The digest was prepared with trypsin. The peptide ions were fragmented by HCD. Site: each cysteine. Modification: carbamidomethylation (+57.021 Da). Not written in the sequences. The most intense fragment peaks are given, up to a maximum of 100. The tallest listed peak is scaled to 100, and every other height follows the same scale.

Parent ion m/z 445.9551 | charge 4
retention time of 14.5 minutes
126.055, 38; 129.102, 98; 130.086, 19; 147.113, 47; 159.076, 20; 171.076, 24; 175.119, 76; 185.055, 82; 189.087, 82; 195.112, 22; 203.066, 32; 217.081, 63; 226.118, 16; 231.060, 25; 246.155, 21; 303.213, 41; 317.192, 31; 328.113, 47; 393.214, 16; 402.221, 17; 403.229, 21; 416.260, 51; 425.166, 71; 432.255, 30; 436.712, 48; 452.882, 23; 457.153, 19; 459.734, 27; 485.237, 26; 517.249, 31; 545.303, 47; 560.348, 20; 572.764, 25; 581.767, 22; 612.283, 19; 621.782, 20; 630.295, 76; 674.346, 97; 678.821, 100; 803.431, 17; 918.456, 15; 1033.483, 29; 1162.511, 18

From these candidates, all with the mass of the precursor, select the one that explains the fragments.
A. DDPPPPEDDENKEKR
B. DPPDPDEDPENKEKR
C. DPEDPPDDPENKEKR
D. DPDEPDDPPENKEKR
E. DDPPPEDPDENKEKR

A, peptide DDPPPPEDDENKEKR. The b and y ion matches total 18 for A, 10 for B, 7 for C, 9 for D and 15 for E.

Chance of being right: 99%
Fragment matches: y1+ at 175.119 | y2+ at 303.213 | y3+ at 432.255 | y4+ at 560.348 | y6+ at 803.431 | y6++ at 402.221 | y7+ at 918.456 | y7++ at 459.734 | y8+ at 1033.483 | y8++ at 517.249 | y9++ at 581.767 | y10++ at 630.295 | y11++ at 678.821 | y11+++ at 452.882 | y12+++ at 485.237 | b2+ at 231.060 | b3+ at 328.113 | b4+ at 425.166 | y6-H2O++ at 393.214 | y9-H2O++ at 572.764 | y10-NH3++ at 621.782 | a2+ at 203.066 | int(PP) at 195.112 | int(PEDD) at 457.153